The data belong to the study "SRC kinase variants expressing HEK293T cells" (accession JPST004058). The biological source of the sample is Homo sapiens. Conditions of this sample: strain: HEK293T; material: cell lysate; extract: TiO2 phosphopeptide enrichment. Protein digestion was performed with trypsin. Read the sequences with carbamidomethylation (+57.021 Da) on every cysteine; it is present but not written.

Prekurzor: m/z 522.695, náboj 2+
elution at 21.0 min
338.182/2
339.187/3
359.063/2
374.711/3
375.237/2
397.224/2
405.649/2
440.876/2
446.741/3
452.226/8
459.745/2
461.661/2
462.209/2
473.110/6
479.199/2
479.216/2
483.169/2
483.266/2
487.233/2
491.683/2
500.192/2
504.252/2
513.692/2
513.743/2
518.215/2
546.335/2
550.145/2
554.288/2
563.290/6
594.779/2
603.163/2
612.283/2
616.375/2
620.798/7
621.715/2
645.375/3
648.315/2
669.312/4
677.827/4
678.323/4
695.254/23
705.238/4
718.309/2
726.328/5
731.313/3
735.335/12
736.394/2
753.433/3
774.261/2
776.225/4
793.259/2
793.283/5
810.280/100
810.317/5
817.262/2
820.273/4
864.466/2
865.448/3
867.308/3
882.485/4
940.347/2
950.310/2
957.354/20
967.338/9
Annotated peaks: y2 338.18, int. DY[Phospho] 359.06, y5++ 405.65, y3 452.23, int. DY[Phospho]N 473.11, precursor-H2O++ 513.69, y4 695.25, y5-NH3 793.26, y5 810.28, y6 957.35
Ranked matches:
- SFDY[Phospho]NYR - 99%
Chemical formula: C44H58N11O17P
Calculated mass: 1043.3750 Da
Share of listed intensity explained: 51%
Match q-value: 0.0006
Taxon: Homo sapiens
Precursor neutral mass: 1043.375 Da